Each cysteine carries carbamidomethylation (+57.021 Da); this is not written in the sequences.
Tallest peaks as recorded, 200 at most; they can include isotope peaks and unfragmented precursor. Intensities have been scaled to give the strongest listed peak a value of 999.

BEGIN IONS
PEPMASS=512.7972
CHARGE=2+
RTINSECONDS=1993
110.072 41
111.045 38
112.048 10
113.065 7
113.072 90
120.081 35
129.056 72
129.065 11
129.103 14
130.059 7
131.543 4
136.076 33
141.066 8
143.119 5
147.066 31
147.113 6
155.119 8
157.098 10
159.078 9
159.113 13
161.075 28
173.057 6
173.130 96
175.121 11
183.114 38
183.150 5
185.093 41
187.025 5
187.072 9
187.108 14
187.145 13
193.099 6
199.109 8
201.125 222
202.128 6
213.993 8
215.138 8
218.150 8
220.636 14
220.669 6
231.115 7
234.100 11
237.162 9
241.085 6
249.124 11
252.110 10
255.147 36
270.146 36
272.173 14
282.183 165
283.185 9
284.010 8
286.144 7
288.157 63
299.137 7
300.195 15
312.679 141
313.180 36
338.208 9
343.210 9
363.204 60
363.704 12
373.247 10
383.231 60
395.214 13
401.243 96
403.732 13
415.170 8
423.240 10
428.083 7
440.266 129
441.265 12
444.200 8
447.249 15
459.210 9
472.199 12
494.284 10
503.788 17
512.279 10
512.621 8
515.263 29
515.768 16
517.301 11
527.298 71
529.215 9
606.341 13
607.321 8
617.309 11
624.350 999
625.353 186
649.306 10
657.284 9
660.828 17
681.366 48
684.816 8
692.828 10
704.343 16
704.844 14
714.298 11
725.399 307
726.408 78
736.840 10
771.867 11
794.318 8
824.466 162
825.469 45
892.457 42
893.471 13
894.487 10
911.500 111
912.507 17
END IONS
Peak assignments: 157.10 -> PS-CO internal, 159.11 -> SV-CO internal, 173.13 -> a2+, 175.12 -> y1+, 183.11 -> b2-H2O+, 185.09 -> PS internal, 187.11 -> SV internal, 199.11 -> TP internal, 201.13 -> b2+, 202.13 -> b2+ isotope, 255.15 -> y2-NH3+, 270.15 -> SVT-H2O internal, 272.17 -> y2+, 282.18 -> b3-H2O+, 283.19 -> b3-H2O+ isotope, 286.14 -> TPS internal, 288.16 -> SVT internal, 300.20 -> b3+, 312.68 -> y6++, 313.18 -> y6++ isotope, 343.21 -> y3+, 363.20 -> y7++, 363.70 -> y7++ isotope, 373.25 -> a4+, 383.23 -> b4-H2O+, 401.24 -> b4+, 403.73 -> y8-H2O++, 423.24 -> y4-NH3+, 440.27 -> y4+, 441.27 -> y4+ isotope, 447.25 -> y9-H2O++, 503.79 -> prec-H2O++, 527.30 -> y5+, 606.34 -> y6-H2O+, 607.32 -> y6-NH3+, 624.35 -> y6+, 625.35 -> y6+ isotope, 725.40 -> y7+, 726.41 -> y7+ isotope, 824.47 -> y8+, 825.47 -> y8+ isotope, 911.50 -> y9+, 912.51 -> y9+ isotope
Candidates, best first:
- LSVTPSPAPR	0.99
Modified residues: none; Formula: C45H77N13O14; Mass error: +8.3 ppm; Bonds covered: 9 of 9; From protein: Phosphatase and actin regulator 4 (PHACTR4, Q8IZ21); Location: 223-232; Protein's organism: Homo sapiens; Observed mass: 1023.580 Da

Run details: The sample was taken from Homo sapiens. The fragmentation method was HCD.